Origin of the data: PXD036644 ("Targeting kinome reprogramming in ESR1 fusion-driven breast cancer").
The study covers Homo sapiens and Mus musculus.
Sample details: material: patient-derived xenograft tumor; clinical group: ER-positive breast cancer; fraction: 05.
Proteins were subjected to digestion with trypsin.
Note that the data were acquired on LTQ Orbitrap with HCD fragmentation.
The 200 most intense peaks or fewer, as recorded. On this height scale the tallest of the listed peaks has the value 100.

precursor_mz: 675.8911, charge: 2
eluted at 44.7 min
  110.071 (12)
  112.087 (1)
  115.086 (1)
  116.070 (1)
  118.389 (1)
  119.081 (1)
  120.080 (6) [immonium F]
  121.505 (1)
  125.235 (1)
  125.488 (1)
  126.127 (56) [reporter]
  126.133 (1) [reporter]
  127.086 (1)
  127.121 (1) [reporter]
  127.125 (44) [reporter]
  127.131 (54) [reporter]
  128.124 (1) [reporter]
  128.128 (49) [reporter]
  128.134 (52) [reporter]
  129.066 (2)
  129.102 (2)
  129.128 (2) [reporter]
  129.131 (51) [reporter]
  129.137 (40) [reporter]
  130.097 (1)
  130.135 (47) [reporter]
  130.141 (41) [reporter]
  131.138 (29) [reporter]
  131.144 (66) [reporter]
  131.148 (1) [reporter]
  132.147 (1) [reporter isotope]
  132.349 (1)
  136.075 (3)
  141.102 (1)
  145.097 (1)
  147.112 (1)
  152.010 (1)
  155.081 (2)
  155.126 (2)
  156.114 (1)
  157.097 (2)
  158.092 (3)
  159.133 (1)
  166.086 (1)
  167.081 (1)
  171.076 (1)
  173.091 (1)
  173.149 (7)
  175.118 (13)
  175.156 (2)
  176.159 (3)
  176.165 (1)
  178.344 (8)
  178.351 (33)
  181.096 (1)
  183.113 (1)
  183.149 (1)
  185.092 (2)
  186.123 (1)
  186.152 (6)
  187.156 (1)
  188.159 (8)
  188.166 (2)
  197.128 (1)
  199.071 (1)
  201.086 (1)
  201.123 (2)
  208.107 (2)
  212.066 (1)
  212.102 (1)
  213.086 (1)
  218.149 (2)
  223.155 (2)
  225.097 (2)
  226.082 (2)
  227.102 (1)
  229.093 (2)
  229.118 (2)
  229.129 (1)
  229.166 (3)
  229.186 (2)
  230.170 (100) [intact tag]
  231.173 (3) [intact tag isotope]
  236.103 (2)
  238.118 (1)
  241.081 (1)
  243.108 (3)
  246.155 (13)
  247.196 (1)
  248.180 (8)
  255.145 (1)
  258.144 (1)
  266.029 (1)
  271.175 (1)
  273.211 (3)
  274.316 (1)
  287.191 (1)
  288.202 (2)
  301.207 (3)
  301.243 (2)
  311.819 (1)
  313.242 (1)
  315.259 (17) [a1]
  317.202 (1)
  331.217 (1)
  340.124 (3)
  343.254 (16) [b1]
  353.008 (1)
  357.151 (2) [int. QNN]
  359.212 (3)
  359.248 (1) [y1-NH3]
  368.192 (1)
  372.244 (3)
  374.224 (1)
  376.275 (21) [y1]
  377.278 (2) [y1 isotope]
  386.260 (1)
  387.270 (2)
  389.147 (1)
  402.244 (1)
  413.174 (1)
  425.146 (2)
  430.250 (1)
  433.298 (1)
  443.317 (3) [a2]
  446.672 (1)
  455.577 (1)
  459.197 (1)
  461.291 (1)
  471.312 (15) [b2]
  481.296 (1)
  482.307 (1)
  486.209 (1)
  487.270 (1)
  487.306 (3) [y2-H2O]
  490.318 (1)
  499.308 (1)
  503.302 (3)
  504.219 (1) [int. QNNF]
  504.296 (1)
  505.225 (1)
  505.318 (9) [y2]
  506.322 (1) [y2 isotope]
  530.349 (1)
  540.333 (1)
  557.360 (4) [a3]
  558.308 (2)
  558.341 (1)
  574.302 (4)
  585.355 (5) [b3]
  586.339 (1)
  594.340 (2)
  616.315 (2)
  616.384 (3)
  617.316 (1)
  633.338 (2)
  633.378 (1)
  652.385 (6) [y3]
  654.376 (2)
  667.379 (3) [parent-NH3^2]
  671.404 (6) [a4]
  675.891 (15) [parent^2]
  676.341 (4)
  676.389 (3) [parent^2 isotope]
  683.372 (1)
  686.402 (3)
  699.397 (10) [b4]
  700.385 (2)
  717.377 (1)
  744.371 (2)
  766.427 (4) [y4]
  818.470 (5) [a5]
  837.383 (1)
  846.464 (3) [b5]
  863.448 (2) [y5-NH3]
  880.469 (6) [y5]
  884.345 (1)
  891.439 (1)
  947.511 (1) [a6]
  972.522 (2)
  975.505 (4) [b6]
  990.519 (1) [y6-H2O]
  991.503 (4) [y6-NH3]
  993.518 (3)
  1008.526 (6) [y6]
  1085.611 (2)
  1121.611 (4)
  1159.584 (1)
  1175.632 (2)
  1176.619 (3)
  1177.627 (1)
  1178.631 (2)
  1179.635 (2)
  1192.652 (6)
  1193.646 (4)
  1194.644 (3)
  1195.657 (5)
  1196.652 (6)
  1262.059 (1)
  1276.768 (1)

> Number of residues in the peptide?
Its length is 7 residues.

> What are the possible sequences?
(+229.16)-IQNNFEK(+229.16)
Confidence: confident, 99%